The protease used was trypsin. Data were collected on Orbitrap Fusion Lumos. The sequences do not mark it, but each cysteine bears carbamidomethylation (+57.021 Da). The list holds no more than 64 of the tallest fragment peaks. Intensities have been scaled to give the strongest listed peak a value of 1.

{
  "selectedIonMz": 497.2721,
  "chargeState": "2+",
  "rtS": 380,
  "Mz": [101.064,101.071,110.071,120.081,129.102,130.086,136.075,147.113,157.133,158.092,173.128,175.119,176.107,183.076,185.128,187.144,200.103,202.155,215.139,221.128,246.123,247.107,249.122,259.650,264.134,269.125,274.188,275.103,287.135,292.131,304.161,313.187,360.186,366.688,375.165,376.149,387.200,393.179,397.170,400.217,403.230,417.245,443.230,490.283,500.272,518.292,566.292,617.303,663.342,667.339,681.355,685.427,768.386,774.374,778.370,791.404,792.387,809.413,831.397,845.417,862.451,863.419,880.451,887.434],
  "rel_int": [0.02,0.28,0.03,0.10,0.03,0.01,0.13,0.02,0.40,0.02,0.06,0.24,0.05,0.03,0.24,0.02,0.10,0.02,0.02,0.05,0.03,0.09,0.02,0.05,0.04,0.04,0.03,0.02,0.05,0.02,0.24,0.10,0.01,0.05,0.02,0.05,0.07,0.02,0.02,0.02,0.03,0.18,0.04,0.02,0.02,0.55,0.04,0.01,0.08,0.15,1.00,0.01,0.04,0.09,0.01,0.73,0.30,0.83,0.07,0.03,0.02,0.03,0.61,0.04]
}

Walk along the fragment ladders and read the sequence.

The neutral mass calculated from the precursor m/z 497.2721 and charge 2+ is 992.530 Da.

y series, read from the C-terminus, beginning at water plus a proton (19.018):
y1 175.119: +156.101 = R
y2 304.161: +129.042 = E
y3 417.245: +113.084 = L/I
y4 518.292: +101.047 = T
y5 681.355: +163.063 = Y
y6 809.413: +128.058 = Q
y7 880.451: +71.038 = A
Interval from the last y ion to the full peptide (MH+): 113.09 = L/I

Take a proton (1.007) as the start and read the b series from the N-terminus:
b2 185.128: +184.121 = a gap, perhaps A + L/I
b3 313.187: +128.059 = Q

So the match is LAQYTIER, and its mass works out to 992.529 Da. Caveat: nothing in these steps tells L from I.

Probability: 99%
Peaks accounted for: {"175.119": "y1", "304.161": "y2", "417.245": "y3", "518.292": "y4", "259.650": "y4^2+", "681.355": "y5", "809.413": "y6", "880.451": "y7", "185.128": "b2", "313.187": "b3", "158.092": "y1-NH3", "287.135": "y2-NH3", "400.217": "y3-NH3", "663.342": "y5-H2O", "791.404": "y6-H2O", "792.387": "y6-NH3", "863.419": "y7-NH3", "157.133": "a2", "187.144": "int. TI-CO", "200.103": "int. AQ", "215.139": "int. TI", "264.134": "int. QY-CO", "292.131": "int. QY", "375.165": "int. QYT-H2O", "393.179": "int. QYT", "101.071": "immonium Q", "136.075": "immonium Y"}